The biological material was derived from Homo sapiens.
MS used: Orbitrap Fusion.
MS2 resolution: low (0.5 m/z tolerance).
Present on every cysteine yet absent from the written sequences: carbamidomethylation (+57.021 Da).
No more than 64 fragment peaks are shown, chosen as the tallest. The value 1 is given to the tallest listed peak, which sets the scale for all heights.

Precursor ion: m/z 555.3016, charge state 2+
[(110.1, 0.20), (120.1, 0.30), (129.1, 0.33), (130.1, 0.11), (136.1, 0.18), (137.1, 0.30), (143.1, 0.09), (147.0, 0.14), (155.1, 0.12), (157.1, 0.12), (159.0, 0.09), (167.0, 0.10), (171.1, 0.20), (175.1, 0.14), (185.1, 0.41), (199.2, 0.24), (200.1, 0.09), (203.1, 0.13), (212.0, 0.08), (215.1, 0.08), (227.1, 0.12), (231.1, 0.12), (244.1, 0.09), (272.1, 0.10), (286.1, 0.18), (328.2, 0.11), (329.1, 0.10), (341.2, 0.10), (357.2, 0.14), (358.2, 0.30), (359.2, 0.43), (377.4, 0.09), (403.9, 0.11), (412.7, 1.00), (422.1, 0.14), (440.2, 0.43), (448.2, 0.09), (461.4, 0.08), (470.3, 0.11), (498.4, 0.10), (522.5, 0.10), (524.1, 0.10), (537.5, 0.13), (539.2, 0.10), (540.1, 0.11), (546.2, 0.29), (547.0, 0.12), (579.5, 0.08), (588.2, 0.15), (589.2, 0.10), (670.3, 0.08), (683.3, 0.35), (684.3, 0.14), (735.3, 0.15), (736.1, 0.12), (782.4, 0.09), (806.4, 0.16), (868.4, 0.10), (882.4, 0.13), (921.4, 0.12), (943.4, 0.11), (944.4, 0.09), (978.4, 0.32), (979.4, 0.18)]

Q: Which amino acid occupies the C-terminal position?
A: R, that is, arginine.

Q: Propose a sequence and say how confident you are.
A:
1. LGDAFR[+10.0083]PASR[+10.0083] (99%)

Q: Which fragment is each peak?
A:
  120.1 Imm-F
  143.1 a2
  171.1 b2
  185.1 y1
  272.1 y2
  286.1 b3
  357.2 b4
  377.4 y6²⁺
  412.7 y7²⁺
  440.2 y4
  470.3 y8²⁺
  546.2 parent-H2O²⁺
  670.3 b6
  806.4 y7-H2O

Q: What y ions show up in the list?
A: y1, y2, y4, y6, y7 and y8.

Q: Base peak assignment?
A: m/z 412.7 is y7²⁺: the last 7 residues (AFRPASR), charge 2+.

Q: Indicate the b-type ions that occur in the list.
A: b2, b3, b4 and b6.